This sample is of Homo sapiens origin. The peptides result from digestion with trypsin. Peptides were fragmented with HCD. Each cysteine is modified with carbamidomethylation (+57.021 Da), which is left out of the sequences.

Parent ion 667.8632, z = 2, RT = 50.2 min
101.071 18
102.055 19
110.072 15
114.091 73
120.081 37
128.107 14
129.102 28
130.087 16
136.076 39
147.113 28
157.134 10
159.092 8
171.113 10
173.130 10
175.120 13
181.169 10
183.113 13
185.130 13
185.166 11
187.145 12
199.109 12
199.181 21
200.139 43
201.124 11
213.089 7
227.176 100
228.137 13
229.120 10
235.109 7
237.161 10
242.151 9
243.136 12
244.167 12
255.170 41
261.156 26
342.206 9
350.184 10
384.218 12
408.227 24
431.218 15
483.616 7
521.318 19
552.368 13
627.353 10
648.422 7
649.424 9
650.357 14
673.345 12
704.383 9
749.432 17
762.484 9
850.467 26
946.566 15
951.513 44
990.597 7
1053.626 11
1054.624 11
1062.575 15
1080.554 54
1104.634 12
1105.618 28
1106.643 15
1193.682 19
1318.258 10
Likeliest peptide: [Acetyl]-VLETTVEIFNK
Conf.: secure
Modified residues: acetylation on the N-terminus | Chemical formula: C61H99N13O20 | Theoretical neutral mass: 1333.7129 Da | Taxon: Homo sapiens | Precursor neutral mass: 1333.712 Da
Peak identities: 102.055 imm E | 114.091 a1+ | 120.081 imm F | 129.102 y1-H2O+ | 130.087 y1-NH3+ | 147.113 y1+ | 173.130 int. TV-CO | 183.113 int. TV-H2O | 201.124 int. TV | 227.176 a2+ | 229.120 int. VE | 237.161 b2-H2O+ | 243.136 int. LE | 255.170 b2+ | 261.156 y2+ | 384.218 b3+ | 408.227 y3+ | 431.218 int. ETTV | 521.318 y4+ | 650.357 y5+ | 749.432 y6+ | 850.467 y7+ | 951.513 y8+ | 1080.554 y9+